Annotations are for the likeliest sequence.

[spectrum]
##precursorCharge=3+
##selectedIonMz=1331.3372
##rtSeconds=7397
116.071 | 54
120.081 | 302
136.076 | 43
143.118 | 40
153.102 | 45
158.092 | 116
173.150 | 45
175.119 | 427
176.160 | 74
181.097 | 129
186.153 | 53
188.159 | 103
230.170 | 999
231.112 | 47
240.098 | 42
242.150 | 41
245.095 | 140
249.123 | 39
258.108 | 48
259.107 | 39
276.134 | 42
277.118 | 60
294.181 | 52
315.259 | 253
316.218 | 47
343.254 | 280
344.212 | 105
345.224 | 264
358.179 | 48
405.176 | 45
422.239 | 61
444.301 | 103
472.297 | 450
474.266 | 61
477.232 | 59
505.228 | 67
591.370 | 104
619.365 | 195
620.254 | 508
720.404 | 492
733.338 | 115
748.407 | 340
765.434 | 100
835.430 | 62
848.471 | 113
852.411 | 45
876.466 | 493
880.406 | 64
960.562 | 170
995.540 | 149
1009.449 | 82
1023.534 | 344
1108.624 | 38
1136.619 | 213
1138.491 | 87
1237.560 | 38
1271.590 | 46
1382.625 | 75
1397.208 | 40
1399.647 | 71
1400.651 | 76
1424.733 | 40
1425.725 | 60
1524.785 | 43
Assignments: 175.119 y1, 345.224 y3, 474.266 y4, 720.404 y6, 835.430 y7, 1271.590 y11, 1399.647 y12, 343.254 b1, 472.297 b2, 619.365 b3, 748.407 b4, 876.466 b5, 1023.534 b6, 1136.619 b7, 158.092 y1-NH3, 1382.625 y12-NH3, 1424.733 b21-NH3^2, 315.259 a1, 444.301 a2, 591.370 a3, 848.471 a5, 995.540 a6, 1108.624 a7, 240.098 internal EQ-H2O, 242.150 internal LQ, 245.095 internal PM[Oxidation], 249.123 internal EF-CO, 258.108 internal EQ, 259.107 internal EF-H2O, 276.134 internal QF, 277.118 internal EF, 358.179 internal LPM[Oxidation], 405.176 internal FEQ, 120.081 imm F, 136.076 imm Y, 230.170 cleaved tag, 1400.651 y12 13C
Putative peptide: [TMT6plex]-IEFEQFLPM[Oxidation]LQAISNNK[TMT6plex]DQGSYEDFVEGLR, probability 0.90
Modified residues: a TMT 6/10/11-plex tag on the N-terminus, oxidation on M9 and a TMT 6/10/11-plex tag on K17
Chemical formula: C173[13C]8H277N41[15N]2O56S
Explained intensity: 74%
Backbone bonds with an ion: 14 of 29
From protein: Myosin light chain 1/3, skeletal muscle isoform (MYL1, F7AX54)
Location: 108-137
Taxon: Equus caballus
Measured neutral mass: 3990.990 Da
Order taken from the database: P8-D18, G20-E23, F25-V26, G28-L29

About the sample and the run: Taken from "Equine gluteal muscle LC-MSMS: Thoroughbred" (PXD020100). The biological material was derived from Equus caballus. Sample conditions: strain: Thoroughbred; material: gluteus medius muscle; mixed groups: 5 RER-susceptible and 5 control horses in one TMT11 multiplex. The peptides come from proteins digested with trypsin. For these measurements the instrument was Q Exactive HF.